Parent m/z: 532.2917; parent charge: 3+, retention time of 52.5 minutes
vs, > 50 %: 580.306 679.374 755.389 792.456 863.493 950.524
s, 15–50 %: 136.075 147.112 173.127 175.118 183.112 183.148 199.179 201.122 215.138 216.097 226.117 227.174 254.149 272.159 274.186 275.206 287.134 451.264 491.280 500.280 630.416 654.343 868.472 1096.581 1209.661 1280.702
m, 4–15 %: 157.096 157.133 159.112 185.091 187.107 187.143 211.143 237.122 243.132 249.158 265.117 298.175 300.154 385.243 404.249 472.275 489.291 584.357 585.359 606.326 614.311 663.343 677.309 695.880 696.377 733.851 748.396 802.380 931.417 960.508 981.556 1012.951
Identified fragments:
imm. Y 136.08
y1 147.11
a2 159.11
b2 187.11
y2 275.21
int. SQA 287.13
int. ALD 300.15
y4 491.28
b6 614.31
y5 654.34
y12-H2O 2+ 695.88
y12-NH3 2+ 696.38
y13 2+ 748.40
y6 755.39
y7 868.47
y8 981.56
y9 1096.58
y10 1209.66
y11 1280.70
ID: VSQALDILTYTN[Deamidated]KK, probability 95%
PTMs: deamidation on N12; Error: -5.1 ppm; Backbone bonds with an ion: 12 of 13; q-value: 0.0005; Order not fixed by the main ion series: T11-N12

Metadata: Digest: trypsin. Fragmentation was carried out by HCD, with Orbitrap Fusion Lumos as the instrument.